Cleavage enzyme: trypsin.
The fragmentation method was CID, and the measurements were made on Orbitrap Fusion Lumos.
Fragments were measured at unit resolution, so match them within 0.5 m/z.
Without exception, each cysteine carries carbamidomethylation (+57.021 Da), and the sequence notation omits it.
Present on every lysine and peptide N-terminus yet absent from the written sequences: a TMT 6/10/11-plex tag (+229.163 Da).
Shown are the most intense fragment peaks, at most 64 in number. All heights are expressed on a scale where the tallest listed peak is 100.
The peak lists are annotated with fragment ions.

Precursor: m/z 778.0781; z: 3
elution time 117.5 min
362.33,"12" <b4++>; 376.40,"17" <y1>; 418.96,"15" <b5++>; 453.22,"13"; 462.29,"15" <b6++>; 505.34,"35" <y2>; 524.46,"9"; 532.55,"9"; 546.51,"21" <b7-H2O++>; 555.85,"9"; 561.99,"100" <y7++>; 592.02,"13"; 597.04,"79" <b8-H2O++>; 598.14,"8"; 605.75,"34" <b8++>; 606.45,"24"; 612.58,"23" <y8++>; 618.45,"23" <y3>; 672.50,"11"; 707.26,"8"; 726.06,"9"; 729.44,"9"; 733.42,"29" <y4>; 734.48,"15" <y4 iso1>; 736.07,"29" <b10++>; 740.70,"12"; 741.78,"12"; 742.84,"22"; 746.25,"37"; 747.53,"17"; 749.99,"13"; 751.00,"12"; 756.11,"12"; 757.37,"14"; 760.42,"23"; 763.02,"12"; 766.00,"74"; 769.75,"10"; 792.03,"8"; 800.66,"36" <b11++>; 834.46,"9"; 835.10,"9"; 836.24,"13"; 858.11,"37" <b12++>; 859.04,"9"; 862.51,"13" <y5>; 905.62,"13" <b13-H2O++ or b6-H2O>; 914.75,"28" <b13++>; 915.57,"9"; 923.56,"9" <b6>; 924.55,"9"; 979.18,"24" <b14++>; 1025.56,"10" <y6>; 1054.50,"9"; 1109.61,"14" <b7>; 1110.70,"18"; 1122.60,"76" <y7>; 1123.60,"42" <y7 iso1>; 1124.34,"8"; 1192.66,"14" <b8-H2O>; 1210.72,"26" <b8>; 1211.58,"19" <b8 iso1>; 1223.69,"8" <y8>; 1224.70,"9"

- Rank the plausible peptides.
  1. LQHDLSWTPYEDIEK (0.99)

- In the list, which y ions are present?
  y1, y2, y3, y4, y5, y6, y7 and y8.

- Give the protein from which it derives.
  Uncharacterized protein C1orf50 (C1orf50, Q9BV19), residues 154 to 168.

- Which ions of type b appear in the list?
  b4, b5, b6, b7, b8, b10, b11, b12, b13 and b14.

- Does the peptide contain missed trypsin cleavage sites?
  Missed cleavages: none.